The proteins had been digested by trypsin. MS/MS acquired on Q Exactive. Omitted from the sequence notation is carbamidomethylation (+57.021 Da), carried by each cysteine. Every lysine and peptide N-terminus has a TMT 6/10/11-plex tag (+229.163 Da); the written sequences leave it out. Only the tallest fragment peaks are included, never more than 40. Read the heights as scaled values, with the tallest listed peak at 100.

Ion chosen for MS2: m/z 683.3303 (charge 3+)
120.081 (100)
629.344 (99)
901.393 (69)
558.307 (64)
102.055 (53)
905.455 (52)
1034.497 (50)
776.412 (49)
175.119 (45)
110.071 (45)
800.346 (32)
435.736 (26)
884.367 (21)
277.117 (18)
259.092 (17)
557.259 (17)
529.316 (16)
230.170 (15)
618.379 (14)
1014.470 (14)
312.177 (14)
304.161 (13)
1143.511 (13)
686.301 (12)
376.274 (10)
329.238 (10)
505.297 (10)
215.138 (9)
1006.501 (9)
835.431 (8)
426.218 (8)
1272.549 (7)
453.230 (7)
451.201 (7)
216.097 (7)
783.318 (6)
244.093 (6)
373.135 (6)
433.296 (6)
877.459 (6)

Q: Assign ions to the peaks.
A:
m/z 175.119: y(1)+
m/z 312.177: y(2)+
m/z 426.218: y(3)+
m/z 557.259: y(4)+
m/z 686.301: y(5)+
m/z 800.346: y(6)+
m/z 901.393: y(7)+
m/z 451.201: y(7)++
m/z 1014.470: y(8)+
m/z 1143.511: y(9)+
m/z 329.238: b(1)+
m/z 558.307: b(3)+
m/z 629.344: b(4)+
m/z 776.412: b(5)+
m/z 905.455: b(6)+
m/z 1034.497: b(7)+
m/z 783.318: y(6)-NH3+
m/z 884.367: y(7)-NH3+
m/z 877.459: a(6)+
m/z 1006.501: a(7)+
m/z 215.138: int. IT
m/z 216.097: int. TN
m/z 244.093: int. NE
m/z 259.092: int. EE
m/z 277.117: int. FE
m/z 102.055: E immonium
m/z 110.071: H immonium
m/z 120.081: F immonium
m/z 230.170: whole tag

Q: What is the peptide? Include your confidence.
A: VNDAFEEITNEMNHR
Confidence: almost certain, 99%
Other contenders: -